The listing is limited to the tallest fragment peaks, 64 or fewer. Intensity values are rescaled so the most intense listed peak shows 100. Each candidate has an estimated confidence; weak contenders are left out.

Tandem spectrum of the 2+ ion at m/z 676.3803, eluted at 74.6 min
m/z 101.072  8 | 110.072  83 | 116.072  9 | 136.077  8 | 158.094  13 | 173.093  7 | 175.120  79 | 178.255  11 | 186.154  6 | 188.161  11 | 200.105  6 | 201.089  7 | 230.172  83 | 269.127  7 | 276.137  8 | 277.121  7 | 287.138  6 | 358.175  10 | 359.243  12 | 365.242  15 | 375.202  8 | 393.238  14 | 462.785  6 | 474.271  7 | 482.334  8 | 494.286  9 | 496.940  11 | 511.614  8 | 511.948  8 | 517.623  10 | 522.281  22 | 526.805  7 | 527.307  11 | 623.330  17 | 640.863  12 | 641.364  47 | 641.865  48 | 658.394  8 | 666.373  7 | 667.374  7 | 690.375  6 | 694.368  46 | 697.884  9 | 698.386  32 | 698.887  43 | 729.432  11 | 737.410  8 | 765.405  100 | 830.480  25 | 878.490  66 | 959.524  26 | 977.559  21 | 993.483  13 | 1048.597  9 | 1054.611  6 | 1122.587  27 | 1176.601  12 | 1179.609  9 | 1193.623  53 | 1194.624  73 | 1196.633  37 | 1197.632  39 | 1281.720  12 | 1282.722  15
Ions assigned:
175.120  y(1) +R
375.202  y(3) +AE
474.271  y(4) +V
658.394  y(6) +AL
729.432  y(7) +A
830.480  y(8) +T
959.524  y(9) +E
393.238  b(1) +[TMT6plex]-Y
522.281  b(2) +E
623.330  b(3) +T
694.368  b(4) +A
765.405  b(5) +A
878.490  b(6) +L
977.559  b(7) +V
1048.597  b(8) +A
158.094  y(1)-NH3
287.138  y(2)-NH3
358.175  y(3)-NH3
641.364  y(6)-NH3
365.242  a(1)
494.286  a(2)
666.373  a(4)
737.410  a(5)
667.374  parent-H2O++
173.093  internal TA
201.089  internal AE
136.077  imm. Y
230.172  cleaved tag
First choice: [TMT6plex]-YETAALVAER (99%)
Elemental formula: C57[13C]4H99N14[15N]O19
Monoisotopic mass: 1350.7346 Da
Precursor error: +8.4 ppm
Explained intensity: 50%
Backbone bonds with an ion: 9 of 9
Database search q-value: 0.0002
Protein: N-acetylmuramoyl-L-alanine amidase (Dhaf_4484, B8FWI7)
Residues: 143-152
Measured neutral mass: 1350.746 Da
Stretches of unproven order: none

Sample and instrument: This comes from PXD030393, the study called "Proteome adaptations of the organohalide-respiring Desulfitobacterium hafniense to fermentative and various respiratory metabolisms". The sample analysed here came from Desulfitobacterium hafniense DCB-2. Conditions of this sample: strain: DCB-2; material: cells; extract: OFF-Gel peptide fraction; fraction: 02. Digest: trypsin. Setup: Orbitrap Fusion Lumos, HCD.